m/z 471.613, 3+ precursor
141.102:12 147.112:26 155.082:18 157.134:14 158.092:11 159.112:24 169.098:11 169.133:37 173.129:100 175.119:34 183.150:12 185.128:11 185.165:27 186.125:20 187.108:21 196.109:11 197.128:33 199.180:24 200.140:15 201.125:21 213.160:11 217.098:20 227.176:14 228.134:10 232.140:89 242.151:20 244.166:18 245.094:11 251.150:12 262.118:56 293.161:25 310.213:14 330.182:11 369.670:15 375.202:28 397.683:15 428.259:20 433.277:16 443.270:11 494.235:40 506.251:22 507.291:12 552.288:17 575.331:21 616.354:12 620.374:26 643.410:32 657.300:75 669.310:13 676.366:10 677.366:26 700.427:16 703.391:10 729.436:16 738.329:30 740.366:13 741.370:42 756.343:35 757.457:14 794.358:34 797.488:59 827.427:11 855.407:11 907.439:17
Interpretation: FNIIQPGPIK(+57.02)TK
Est. probability: 65%
Also possible: FNIIQPGPIKTK(+57.02), 10%
Neutral mass: 1411.817 Da
Marked peaks (best match):
m/z 147.112: y1
m/z 245.094: b2-NH3
m/z 262.118: b2
m/z 375.202: b3
m/z 433.277: y3
m/z 643.410: y5
m/z 700.427: y6
m/z 797.488: y7

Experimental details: Sample: Rattus norvegicus. Sample conditions: strain: Sprague-Dawley; material: liver; treatment: none (standard diet alone); dose: 0 mg/kg body weight; medium: standard diet; time: 12 weeks. Protease used: trypsin. How were the spectra acquired? On Q Exactive, using HCD.